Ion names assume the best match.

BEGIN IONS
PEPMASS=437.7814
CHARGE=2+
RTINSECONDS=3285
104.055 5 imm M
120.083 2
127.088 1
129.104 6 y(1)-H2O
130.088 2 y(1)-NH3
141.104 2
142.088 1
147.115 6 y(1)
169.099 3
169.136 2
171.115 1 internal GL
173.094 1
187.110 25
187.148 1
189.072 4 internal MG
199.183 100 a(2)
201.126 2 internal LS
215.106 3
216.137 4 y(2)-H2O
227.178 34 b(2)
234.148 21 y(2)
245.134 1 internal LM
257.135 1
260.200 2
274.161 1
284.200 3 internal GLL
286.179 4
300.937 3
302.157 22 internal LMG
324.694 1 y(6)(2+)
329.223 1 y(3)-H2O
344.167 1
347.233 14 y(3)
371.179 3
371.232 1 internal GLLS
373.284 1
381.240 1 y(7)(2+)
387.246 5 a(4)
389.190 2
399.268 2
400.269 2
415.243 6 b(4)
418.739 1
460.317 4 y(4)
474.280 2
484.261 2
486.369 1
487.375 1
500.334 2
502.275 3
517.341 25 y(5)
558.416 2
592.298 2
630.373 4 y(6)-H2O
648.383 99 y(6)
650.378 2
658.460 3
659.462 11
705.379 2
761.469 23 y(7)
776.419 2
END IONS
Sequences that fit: {"LLMGLLSK": "firm"}
Molecular formula: C40H75N9O10S
Calculated monoisotopic mass: 873.5358 Da
Share of listed intensity explained: 80%
Cleavages seen: 7 of 7
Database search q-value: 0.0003
Observed mass: 873.548 Da
Residues whose order the peaks leave open: none

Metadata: Conditions of this sample: material: bacterial cells; medium: meat simulation medium; time: exponential growth phase. Peptides were produced with trypsin as the protease. Precursors were fragmented using HCD; instrument: Q Exactive HF-X.